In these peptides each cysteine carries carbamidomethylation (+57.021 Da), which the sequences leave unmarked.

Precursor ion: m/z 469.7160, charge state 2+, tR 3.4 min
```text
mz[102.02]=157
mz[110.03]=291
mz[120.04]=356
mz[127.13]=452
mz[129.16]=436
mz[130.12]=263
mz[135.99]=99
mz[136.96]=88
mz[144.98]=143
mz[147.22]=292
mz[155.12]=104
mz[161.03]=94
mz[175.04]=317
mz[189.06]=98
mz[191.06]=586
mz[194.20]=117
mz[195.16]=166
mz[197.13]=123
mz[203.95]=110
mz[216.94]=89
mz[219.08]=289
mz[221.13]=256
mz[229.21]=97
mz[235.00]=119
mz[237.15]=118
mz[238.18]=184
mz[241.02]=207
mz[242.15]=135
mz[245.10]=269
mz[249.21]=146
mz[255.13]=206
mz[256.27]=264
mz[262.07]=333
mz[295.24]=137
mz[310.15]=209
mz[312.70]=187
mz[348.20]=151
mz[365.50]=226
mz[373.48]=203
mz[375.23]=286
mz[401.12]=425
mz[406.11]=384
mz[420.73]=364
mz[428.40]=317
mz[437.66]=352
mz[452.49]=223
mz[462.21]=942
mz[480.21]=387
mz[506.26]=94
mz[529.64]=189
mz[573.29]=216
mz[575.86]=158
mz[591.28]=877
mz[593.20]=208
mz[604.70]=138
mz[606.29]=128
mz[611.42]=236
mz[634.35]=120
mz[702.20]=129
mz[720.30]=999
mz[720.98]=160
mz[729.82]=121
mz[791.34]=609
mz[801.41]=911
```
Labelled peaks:
ion	m/z
y1 +R	175.04
y2 +S	262.07
y3 +I	375.23
y4 +S	462.21
y5 +E	591.28
y6 +E	720.30
y7 +A	791.34
b2 +M(ox)A	219.08
b3 +E	348.20
y2-NH3	245.10
y5-H2O	573.29
a1	120.04
a2	191.06
Proposed peptide: M(ox)AEESISR - 0.99
Elemental formula: C36H63N11O16S; Error: -0.1 ppm; Share of listed intensity explained: 36%; Bonds covered: 7 of 7; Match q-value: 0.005; Observed mass: 937.417 Da; Order not shown by the fragments: none

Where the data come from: Digestion was done with trypsin. The spectra were recorded on Orbitrap Fusion Lumos. Fragment masses are of low resolution, good to about 0.5 m/z.